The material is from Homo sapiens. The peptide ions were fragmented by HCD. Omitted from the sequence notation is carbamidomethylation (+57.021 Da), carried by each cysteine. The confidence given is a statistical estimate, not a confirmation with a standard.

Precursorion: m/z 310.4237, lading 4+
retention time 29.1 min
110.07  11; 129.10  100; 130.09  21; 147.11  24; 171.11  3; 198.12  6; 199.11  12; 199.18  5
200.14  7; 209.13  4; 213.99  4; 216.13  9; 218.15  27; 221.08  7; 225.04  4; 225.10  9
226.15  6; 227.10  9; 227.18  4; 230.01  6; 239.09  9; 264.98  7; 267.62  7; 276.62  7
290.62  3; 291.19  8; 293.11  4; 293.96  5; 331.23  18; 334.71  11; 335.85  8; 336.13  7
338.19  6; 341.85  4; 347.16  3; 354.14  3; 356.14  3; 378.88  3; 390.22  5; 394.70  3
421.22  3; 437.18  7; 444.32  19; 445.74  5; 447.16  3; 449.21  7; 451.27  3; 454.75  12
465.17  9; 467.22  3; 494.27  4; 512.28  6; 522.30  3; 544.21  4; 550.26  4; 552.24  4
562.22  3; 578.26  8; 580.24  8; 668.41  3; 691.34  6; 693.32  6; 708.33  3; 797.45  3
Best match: SKPEESHLLAK (confidence 0.99)
PTMs: none | Elemental formula: C54H91N15O18 | Calculated monoisotopic mass: 1237.6667 Da | Precursor error: -0.8 ppm | Intensity explained: 63% | From protein: Proenkephalin-A (PENK, P01210) | Position in protein: 88-98 | Measured neutral mass: 1237.666 Da | Stretches of unproven order: S1-K2, P3-E4
Marked peaks:
110.07  11 immonium H; 129.10  100 y1-H2O; 130.09  21 y1-NH3; 147.11  24 y1; 171.11  3 unknown; 198.12  6 b2-H2O; 199.11  12 b2-NH3; 199.18  5 unknown
200.14  7 y2-H2O; 209.13  4 unknown; 213.99  4 unknown; 216.13  9 b2; 218.15  27 y2; 221.08  7 unknown; 225.04  4 unknown; 225.10  9 unknown
226.15  6 unknown; 227.10  9 unknown; 227.18  4 unknown; 230.01  6 unknown; 239.09  9 unknown; 264.98  7 unknown; 267.62  7 unknown; 276.62  7 unknown
290.62  3 unknown; 291.19  8 y5^2; 293.11  4 unknown; 293.96  5 unknown; 331.23  18 y3; 334.71  11 y6^2; 335.85  8 unknown; 336.13  7 int(ESH-H2O)
338.19  6 unknown; 341.85  4 y9^3; 347.16  3 unknown; 354.14  3 int(ESH); 356.14  3 int(PEE); 378.88  3 unknown; 390.22  5 y7-H2O^2; 394.70  3 unknown
421.22  3 unknown; 437.18  7 unknown; 444.32  19 y4; 445.74  5 unknown; 447.16  3 unknown; 449.21  7 unknown; 451.27  3 int(SHLL); 454.75  12 y8-H2O^2
465.17  9 unknown; 467.22  3 int(ESHL); 494.27  4 unknown; 512.28  6 y9^2; 522.30  3 unknown; 544.21  4 unknown; 550.26  4 unknown; 552.24  4 unknown
562.22  3 unknown; 578.26  8 unknown; 580.24  8 int(PEESH); 668.41  3 y6; 691.34  6 unknown; 693.32  6 int(PEESHL); 708.33  3 unknown; 797.45  3 y7